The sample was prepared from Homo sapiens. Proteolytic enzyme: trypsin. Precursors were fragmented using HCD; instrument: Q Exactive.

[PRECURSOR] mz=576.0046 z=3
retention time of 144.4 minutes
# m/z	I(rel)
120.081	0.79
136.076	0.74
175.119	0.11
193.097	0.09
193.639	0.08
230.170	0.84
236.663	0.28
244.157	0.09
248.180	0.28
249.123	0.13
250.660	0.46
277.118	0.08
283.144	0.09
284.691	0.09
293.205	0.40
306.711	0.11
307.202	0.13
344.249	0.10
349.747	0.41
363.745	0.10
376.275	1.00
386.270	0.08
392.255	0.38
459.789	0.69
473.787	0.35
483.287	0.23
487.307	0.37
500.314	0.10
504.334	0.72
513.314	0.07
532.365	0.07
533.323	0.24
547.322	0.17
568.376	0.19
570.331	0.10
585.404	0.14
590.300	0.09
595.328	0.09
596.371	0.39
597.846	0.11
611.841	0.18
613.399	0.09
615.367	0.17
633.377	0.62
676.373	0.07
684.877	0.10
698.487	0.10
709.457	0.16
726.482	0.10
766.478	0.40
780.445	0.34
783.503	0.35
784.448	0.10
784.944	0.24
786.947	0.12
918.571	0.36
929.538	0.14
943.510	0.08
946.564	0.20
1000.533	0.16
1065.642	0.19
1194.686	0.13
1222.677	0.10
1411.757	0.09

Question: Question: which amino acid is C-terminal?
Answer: K = lysine.

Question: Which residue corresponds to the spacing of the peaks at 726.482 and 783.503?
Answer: The gap comes to 57.021. The residue that fits is glycine (G), residue mass 57.021.

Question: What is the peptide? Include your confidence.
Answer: [TMT6plex]-RNIIGYFEQK[TMT6plex] (99%)

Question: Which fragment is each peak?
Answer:
  120.081 imm(F)
  136.076 imm(Y)
  193.639 b1(2+)
  230.170 intact tag
  244.157 y2-NH3(2+)
  249.123 internal FE-CO
  250.660 b2(2+)
  277.118 internal FE
  307.202 b3(2+)
  363.745 b4(2+)
  376.275 y1
  386.270 b1
  392.255 b5(2+)
  473.787 b6(2+)
  483.287 b2-NH3
  487.307 y2-NH3
  500.314 b2
  504.334 y2
  547.322 b7(2+)
  570.331 p-NH3(3+)
  585.404 a3
  596.371 b3-NH3
  611.841 b8(2+)
  613.399 b3
  615.367 y3-H2O
  633.377 y3
  698.487 a4
  709.457 b4-NH3
  726.482 b4
  766.478 b5-NH3
  780.445 y4
  783.503 b5
  918.571 a6
  929.538 b6-NH3
  943.510 y5
  946.564 b6
  1000.533 y6
  1194.686 a8
  1222.677 b8

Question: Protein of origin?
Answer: Endoplasmic reticulum resident protein 44 (ERP44, Q9BS26), residues 161 to 170.